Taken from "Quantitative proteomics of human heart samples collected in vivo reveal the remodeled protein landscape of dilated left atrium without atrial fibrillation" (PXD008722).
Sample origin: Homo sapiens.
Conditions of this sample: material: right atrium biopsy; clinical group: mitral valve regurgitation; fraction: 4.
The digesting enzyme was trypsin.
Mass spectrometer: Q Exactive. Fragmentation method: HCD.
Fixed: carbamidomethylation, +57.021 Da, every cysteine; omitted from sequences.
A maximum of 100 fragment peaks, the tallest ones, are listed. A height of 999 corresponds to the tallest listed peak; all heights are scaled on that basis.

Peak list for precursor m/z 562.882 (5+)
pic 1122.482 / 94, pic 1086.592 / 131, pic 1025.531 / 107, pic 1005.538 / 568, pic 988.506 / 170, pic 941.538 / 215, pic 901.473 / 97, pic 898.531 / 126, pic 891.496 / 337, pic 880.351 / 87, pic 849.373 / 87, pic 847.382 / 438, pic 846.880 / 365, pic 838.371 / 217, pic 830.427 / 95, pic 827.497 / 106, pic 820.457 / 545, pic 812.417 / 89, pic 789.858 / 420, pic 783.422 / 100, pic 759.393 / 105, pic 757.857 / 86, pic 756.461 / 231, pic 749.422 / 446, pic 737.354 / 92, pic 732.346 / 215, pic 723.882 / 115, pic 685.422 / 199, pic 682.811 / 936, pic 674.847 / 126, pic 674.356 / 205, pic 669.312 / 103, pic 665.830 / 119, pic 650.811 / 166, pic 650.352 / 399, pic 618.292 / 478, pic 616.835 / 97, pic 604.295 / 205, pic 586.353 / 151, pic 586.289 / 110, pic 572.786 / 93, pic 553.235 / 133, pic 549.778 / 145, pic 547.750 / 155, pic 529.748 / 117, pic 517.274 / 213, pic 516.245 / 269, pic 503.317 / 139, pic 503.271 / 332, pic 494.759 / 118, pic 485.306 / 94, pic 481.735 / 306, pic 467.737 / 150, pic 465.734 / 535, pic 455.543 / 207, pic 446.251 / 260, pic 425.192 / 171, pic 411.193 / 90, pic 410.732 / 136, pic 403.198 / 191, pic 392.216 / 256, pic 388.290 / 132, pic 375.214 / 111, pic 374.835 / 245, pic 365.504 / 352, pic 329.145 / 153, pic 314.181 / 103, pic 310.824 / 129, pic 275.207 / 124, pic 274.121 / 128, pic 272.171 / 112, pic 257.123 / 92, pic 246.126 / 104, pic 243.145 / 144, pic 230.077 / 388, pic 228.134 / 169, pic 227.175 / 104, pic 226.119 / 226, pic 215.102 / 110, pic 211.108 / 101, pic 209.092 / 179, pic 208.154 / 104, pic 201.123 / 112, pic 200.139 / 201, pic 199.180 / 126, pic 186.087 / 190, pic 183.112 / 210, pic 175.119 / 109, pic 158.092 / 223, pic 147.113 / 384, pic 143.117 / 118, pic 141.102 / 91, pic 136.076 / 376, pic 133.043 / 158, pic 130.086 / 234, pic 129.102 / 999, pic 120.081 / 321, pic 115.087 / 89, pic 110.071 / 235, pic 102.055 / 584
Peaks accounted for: y_1+ at 147.113 | y_2+ at 275.207 | y_3+ at 388.290 | y_4+ at 503.317 | y_5+ at 650.352 | y_6+ at 749.422 | y_6++ at 375.214 | y_7+ at 820.457 | y_7++ at 410.732 | y_8+ at 891.496 | y_8++ at 446.251 | y_9+ at 1005.538 | y_9++ at 503.271 | y_11++ at 616.835 | y_13++ at 723.882 | b_2+ at 243.145 | b_3+ at 314.181 | b_8+ at 849.373 | b_8++ at 425.192 | b_9++ at 481.735 | b_10+ at 1122.482 | b_10+++ at 374.835 | b_11++ at 618.292 | b_12++ at 682.811 | b_12+++ at 455.543 | b_13++ at 732.346 | b_14++ at 789.858 | b_15++ at 846.880 | y_1-H2O+ at 129.102 | y_1-NH3+ at 130.086 | y_4-H2O+ at 485.306 | y_5-CH4SO+ at 586.353 | y_6-CH4SO+ at 685.422 | y_7-CH4SO+ at 756.461 | y_8-CH4SO+ at 827.497 | y_9-CH4SO+ at 941.538 | y_9-NH3+ at 988.506 | y_9-NH3++ at 494.759 | y_12-NH3++ at 665.830 | b_2-NH3+ at 226.119 | b_5-NH3+ at 411.193 | b_10-NH3++ at 553.235 | b_15-NH3++ at 838.371 | internal-NA-CO at 158.092 | internal-NA at 186.087 | internal-KA at 200.139 | internal-VD at 215.102 | internal-NI at 228.134 | internal-DN at 230.077 | internal-IC-CO at 246.126 | internal-NAA at 257.123 | internal-IC at 274.121 | internal-VDN at 329.145 | internal-ICIE at 516.245 | immonium E at 102.055 | immonium H at 110.071 | immonium C(cam) at 133.043 | b_15++ 13C at 847.382
Rank 1: NKAGGM[+15.9949]HHICIEVDNINAAVM[+15.9949]DLKK
Reliability: 99%
Formula: C117H196N36O38S3; Bonds covered: 19 of 24; Protein's organism: Homo sapiens; Residues whose order the peaks leave open: N1-K2, G4-H8